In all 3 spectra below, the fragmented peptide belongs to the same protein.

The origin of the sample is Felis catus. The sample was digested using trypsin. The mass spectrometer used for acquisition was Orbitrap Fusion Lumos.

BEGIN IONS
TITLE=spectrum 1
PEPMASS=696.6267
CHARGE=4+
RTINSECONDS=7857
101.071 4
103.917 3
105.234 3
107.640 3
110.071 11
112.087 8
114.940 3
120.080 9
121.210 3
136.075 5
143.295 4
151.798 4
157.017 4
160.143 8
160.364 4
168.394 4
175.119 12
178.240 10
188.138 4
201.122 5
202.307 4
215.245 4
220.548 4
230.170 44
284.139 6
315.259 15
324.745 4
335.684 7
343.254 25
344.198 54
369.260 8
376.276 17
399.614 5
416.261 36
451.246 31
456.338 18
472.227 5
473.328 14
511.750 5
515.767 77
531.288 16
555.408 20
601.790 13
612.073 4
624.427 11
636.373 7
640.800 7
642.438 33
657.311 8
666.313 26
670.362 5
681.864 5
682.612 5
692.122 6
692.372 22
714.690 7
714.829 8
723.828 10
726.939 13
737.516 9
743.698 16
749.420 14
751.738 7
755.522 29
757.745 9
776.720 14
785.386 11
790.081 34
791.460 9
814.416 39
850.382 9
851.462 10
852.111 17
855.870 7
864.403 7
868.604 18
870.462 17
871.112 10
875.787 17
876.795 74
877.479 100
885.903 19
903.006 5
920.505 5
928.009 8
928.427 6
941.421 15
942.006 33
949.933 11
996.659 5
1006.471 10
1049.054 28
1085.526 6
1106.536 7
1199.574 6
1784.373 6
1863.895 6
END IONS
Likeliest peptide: (tmt)-ILVSLLQANRDEGDEVDRDLAGR
Estimated probability: 0.99
Alternatives: none
Peak assignments:
175.119 → y1
416.261 → y4
531.288 → y5
344.198 → y6^2
451.246 → y8^2
515.767 → y9^2
601.790 → y11^2
666.313 → y12^2
723.828 → y13^2
714.690 → y19^3
743.698 → y20^3
776.720 → y21^3
814.416 → y22^3
343.254 → b1
456.338 → b2
555.408 → b3
642.438 → b4
755.522 → b5
868.604 → b6
996.659 → b7
726.939 → b11^2
791.460 → b12^2
877.479 → b14^2
942.006 → b15^2
1049.054 → b17^2
751.738 → b18^3
790.081 → b19^3
851.462 → b21^3
870.462 → b22^3
670.362 → y6-NH3
335.684 → y6-NH3^2
785.386 → y7-NH3
657.311 → y12-H2O^2
850.382 → y15-NH3^2
885.903 → y16-NH3^2
949.933 → y17-NH3^2
1006.471 → y18-NH3^2
1106.536 → y20-NH3^2
624.427 → b4-H2O
737.516 → b5-H2O
315.259 → a1
692.122 → parent-H2O^4
692.372 → parent-NH3^4
201.122 → int(SL)
101.071 → Q immonium
112.087 → R-NH3 immonium
230.170 → cleaved tag

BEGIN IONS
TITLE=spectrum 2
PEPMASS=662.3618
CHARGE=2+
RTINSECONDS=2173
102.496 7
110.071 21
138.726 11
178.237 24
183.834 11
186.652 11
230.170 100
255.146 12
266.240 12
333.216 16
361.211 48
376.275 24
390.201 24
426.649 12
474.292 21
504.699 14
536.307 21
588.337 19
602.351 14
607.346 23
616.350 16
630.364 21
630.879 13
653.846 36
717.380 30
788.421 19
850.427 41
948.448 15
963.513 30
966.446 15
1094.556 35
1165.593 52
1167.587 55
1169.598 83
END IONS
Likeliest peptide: (tmt)-MLNEAC(cam)K(tmt)
Estimated probability: 0.99
Alternatives: none
Peak assignments:
376.275 → y1
536.307 → y2
607.346 → y3
850.427 → y5
963.513 → y6
361.211 → b1
474.292 → b2
588.337 → b3
717.380 → b4
788.421 → b5
948.448 → b6
333.216 → a1
653.846 → parent-NH3^2
230.170 → cleaved tag

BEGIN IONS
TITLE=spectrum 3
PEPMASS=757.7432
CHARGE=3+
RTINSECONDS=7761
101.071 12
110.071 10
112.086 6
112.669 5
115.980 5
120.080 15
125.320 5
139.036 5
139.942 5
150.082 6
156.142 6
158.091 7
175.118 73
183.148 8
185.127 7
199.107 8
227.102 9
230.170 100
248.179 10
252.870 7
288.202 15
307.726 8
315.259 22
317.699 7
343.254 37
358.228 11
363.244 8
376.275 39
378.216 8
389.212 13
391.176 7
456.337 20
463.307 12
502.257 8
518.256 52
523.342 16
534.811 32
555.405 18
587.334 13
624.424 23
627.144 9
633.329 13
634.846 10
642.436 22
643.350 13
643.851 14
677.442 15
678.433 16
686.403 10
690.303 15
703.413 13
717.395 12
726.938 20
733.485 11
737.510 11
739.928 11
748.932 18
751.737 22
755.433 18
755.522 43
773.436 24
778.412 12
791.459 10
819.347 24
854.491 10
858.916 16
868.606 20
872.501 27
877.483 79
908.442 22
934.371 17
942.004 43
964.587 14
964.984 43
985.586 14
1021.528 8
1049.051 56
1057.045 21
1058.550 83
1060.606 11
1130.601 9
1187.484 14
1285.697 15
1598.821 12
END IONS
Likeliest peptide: (tmt)-ILVSLLQANRDEGDEVDR
Estimated probability: 0.99
Alternatives: none
Peak assignments:
175.118 → y1
389.212 → y3
518.256 → y4
690.303 → y6
819.347 → y7
934.371 → y8
858.916 → y15^2
908.442 → y16^2
964.984 → y17^2
343.254 → b1
456.337 → b2
555.405 → b3
642.436 → b4
755.522 → b5
868.606 → b6
726.938 → b11^2
791.459 → b12^2
877.483 → b14^2
942.004 → b15^2
1049.051 → b17^2
158.091 → y1-NH3
1187.484 → y10-NH3
624.424 → b4-H2O
737.510 → b5-H2O
315.259 → a1
751.737 → parent-H2O^3
101.071 → Q immonium
112.086 → R-NH3 immonium
230.170 → cleaved tag

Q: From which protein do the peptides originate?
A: Annexin (ANXA13, A0ABI7YC11).

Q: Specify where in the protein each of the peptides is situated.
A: MLNEACK (63-69), ILVSLLQANRDEGDEVDR (192-209), ILVSLLQANRDEGDEVDRDLAGR (192-214).

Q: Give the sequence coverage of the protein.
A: The peptides cover 30 of the 357 residues, i.e. 8%.